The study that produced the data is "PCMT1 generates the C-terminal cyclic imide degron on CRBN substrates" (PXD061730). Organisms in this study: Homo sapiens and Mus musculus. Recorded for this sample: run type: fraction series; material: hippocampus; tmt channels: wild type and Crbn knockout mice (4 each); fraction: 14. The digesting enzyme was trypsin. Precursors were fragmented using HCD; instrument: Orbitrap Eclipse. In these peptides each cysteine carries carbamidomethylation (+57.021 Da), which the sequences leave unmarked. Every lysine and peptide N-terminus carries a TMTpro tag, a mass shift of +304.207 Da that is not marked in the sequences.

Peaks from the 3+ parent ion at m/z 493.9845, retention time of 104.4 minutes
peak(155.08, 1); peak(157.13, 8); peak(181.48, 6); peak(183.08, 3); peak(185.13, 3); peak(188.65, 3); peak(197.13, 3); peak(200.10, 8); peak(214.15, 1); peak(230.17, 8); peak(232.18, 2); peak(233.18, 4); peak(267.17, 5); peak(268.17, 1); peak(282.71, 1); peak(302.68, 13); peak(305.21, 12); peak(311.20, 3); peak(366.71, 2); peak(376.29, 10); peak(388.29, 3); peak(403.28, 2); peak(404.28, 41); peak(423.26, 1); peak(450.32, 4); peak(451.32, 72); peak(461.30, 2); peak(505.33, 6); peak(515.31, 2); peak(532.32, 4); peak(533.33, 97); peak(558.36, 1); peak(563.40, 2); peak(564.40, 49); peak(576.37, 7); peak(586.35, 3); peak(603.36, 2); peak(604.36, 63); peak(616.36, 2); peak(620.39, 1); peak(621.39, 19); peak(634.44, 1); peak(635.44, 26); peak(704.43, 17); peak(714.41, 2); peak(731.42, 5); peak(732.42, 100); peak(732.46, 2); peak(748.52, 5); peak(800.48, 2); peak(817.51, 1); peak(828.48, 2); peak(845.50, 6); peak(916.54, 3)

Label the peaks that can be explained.
| m/z | ion |
|---|---|
| 157.13 | internal LA-CO |
| 185.13 | internal LA |
| 200.10 | internal AQ |
| 282.71 | y2 2+ |
| 305.21 | cleaved tag |
| 376.29 | a1 |
| 404.28 | b1 |
| 451.32 | y1 |
| 505.33 | a2 |
| 515.31 | b2-H2O |
| 533.33 | b2 |
| 564.40 | y2 |
| 576.37 | a3 |
| 586.35 | b3-H2O |
| 604.36 | b3 |
| 635.44 | y3 |
| 704.43 | a4 |
| 714.41 | b4-H2O |
| 732.42 | b4 |
| 748.52 | y4 |
| 817.51 | a5 |
| 828.48 | b5-NH3 |
| 845.50 | b5 |
| 916.54 | b6 |

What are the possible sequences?
VEAQLALK [99%]